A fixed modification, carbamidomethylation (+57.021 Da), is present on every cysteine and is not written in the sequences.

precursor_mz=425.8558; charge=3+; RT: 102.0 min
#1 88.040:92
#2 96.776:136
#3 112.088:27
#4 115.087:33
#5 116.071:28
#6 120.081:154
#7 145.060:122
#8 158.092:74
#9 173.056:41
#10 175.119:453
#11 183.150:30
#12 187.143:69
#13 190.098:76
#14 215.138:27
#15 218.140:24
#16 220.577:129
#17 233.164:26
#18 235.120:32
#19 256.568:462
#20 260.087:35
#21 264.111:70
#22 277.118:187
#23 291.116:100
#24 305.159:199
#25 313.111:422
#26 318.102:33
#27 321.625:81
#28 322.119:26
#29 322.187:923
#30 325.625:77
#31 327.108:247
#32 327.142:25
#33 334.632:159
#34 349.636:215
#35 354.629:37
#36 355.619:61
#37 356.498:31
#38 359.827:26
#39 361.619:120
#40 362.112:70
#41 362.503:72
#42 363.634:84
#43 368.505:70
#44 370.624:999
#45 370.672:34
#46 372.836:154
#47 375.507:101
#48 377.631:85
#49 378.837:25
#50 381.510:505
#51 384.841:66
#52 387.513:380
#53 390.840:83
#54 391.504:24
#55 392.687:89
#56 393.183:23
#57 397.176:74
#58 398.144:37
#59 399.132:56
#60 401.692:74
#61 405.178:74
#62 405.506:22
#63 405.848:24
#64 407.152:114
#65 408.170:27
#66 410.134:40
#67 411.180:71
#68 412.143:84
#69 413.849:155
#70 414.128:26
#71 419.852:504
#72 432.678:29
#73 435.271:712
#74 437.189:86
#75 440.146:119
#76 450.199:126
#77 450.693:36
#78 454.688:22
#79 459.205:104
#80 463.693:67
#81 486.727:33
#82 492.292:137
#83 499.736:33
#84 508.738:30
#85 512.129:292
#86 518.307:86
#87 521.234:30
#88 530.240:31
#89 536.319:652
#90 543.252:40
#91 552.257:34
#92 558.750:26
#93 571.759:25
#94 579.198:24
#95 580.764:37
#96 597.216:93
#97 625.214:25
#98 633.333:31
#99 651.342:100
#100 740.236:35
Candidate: DGSVDIDTLFR and a calcium ion in place of two protons (+37.947 Da), position not fixed by the fragments
Confidence: 0.90
Source protein: 5-methyltetrahydropteroyltriglutamate--homocysteine methyltransferase (metE, Q8X8L5); Position in protein: 88-98; Organism: Escherichia coli; Observed mass: 1274.546 Da
Marked peaks:
* 88.040 = a(1)
* 112.088 = immonium R-17
* 120.081 = immonium F
* 145.060 = a(2)
* 158.092 = y(1)-17
* 173.056 = b(2)
* 175.119 = y(1)
* 187.143 = int. TL-28
* 215.138 = int. TL
* 218.140 = y(3)^2+
* 260.087 = b(3)
* 305.159 = y(2)-17
* 322.187 = y(2)
* 368.505 = y(9)^3+
* 387.513 = y(10)^3+
* 419.852 = prec-18^3+
* 435.271 = y(3)
* 450.199 = y(7)-18^2+
* 450.693 = y(7)-17^2+
* 459.205 = y(7)^2+
* 499.736 = y(8)-18^2+
* 508.738 = y(8)^2+
* 512.129 = b(5)
* 518.307 = y(4)-18
* 536.319 = y(4)
* 543.252 = y(9)-18^2+
* 552.257 = y(9)^2+
* 571.759 = y(10)-18^2+
* 580.764 = y(10)^2+
* 597.216 = a(6)
* 625.214 = b(6)
* 633.333 = y(5)-18
* 651.342 = y(5)
* 740.236 = b(7)

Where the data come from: Species in the dataset: Escherichia coli and Bacillus subtilis subsp. subtilis 6051-HGW. Sample details: strain: K12; material: cells; medium: M9 minimal medium with glucose; treatment: glucose-2-13C labeling; dose: 0% 13C2 glucose (natural abundance). The digest was prepared with trypsin. Instrument and fragmentation method: Q Exactive Plus, HCD.